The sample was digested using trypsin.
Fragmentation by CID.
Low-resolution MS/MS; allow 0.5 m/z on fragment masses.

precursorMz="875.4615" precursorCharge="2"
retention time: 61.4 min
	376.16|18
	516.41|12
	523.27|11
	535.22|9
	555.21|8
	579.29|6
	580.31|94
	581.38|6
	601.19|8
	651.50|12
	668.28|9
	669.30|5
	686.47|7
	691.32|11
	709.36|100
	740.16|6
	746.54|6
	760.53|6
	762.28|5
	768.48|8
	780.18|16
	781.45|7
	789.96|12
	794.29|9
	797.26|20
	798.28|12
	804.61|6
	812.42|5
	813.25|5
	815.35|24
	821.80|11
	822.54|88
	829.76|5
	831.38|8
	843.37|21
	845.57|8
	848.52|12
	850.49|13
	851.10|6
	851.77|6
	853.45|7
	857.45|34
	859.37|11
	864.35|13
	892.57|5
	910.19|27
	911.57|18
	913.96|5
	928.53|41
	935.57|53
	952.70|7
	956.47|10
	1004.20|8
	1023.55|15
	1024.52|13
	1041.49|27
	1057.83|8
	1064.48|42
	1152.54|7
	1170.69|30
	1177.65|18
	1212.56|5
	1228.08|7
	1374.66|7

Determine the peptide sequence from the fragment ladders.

The uncharged mass of the precursor at m/z 875.4615 (2+) is 1748.908 Da.

y ladder as read from the C-terminus, with water plus a proton (19.018) as the base:
y1 376.16: +357.14 = K(+229.16)
y2 523.27: +147.11 = perhaps F, or M(+15.99)
y3 580.31: +57.04 = G
y4 709.36: +129.05 = E
y5 822.54: +113.18 = L/I
y6 935.57: +113.03 = L/I
y7 1064.48: +128.91 = E
y8 1177.65: +113.17 = L/I
Interval from the last y ion to the full peptide (MH+): 572.27 = unidentified residues

b ladder from the N-terminus, baseline proton = 1.007:
b(n) 815.35: +814.34 = unidentified residues
b(n) 928.53: +113.18 = L/I
b(n) 1041.49: +112.96 = L/I
b(n) 1170.69: +129.20 = E
b(n) 1374.66: +203.97 = a mass that would fit F + G, or G + M(+15.99)
From the end of the b ladder to the whole peptide (MH+, less water): 357.25 = K(+229.16)

The steps fix [572.27 Da]LELLEG[147.11 Da]K[TMT6plex], where a mass stands for residues that they leave open. I and L are not distinguished.

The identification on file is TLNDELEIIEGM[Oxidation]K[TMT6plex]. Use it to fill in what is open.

572.27: TLNDE, 572.244 by calculation
147.11: M[Oxidation], 147.035 by calculation
Whole peptide: calculated 1748.907 Da, measured 1748.908.

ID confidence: 99%
Ions assigned: 709.36 y4, 580.31 y3, 822.54 y5, 935.57 y6, 1064.48 y7, 928.53 b8, 1170.69 b10, 1041.49 b9, 815.35 b7, 797.26 b7-H2O, 376.16 y1, 1177.65 y8, 1023.55 b9-H2O, 691.32 y4-H2O, 523.27 y2, 668.28 b6-H2O, 555.21 b5-H2O, 768.48 y11 2+, 1374.66 b12, 1152.54 b10-H2O, 581.38 y3 M+1